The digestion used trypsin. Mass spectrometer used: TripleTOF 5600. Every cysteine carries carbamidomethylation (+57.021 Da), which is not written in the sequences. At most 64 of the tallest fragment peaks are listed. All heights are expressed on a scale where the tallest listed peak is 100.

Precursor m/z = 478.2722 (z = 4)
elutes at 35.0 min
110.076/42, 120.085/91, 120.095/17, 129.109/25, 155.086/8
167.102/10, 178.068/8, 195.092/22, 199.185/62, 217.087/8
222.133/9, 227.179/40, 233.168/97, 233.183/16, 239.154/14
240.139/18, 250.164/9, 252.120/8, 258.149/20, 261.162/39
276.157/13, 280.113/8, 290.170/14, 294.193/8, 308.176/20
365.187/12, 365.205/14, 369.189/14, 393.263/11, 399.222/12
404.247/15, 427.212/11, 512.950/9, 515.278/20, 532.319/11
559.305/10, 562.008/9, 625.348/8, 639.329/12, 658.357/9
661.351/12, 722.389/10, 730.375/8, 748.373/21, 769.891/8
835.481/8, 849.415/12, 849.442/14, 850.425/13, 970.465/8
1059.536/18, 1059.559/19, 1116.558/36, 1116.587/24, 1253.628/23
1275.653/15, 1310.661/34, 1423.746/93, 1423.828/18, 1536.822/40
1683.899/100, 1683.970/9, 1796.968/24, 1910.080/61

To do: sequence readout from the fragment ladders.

Precursor (4+) at m/z 478.2722: neutral mass 1909.060 Da.

From a start of water plus a proton (19.018), the y ions read from the C-terminal end:
y2 276.157: +257.139 = a gap that fits E + K, or R + T (order open)
y3 404.247: +128.090 = K
y4 532.319: +128.072 = Q
y5 661.351: +129.032 = E
y6 748.373: +87.022 = S
y(n) 1059.559: +311.186 = a gap (residues unknown)
y(n) 1116.587: +57.028 = G
y(n) 1253.628: +137.041 = H
y(n) 1310.661: +57.033 = G
y(n) 1423.746: +113.085 = L/I
y(n) 1536.822: +113.076 = L/I
y(n) 1683.899: +147.077 = F
y(n) 1796.968: +113.069 = L/I
Last y -> MH+ (whole peptide): 113.10 = L/I

Combined: LLFLLGHG{311.186}SEQK{257.139}. These steps give only the mass of each gap. L = Leu or Ile.

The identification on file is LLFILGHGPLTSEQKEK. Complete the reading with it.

- PLT: calculated 311.185, observed 311.186
- EK: calculated 257.138, observed 257.139
Whole peptide: calculated 1909.067 Da, measured 1909.060.

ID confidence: 99%
Matched peaks: b2 227.18 | y2-H2O 258.15 | y2 276.16 | internal PLTS 399.22 | y3 404.25 | y14^3 512.95 | y4-NH3 515.28 | y4 532.32 | y5 661.35 | y6-H2O 730.38 | y6 748.37 | y7 849.44 | y9 1059.56 | y10 1116.59 | y11 1253.63 | y12 1310.66 | y13 1423.75 | y14 1536.82 | y15 1683.90 | y16 1796.97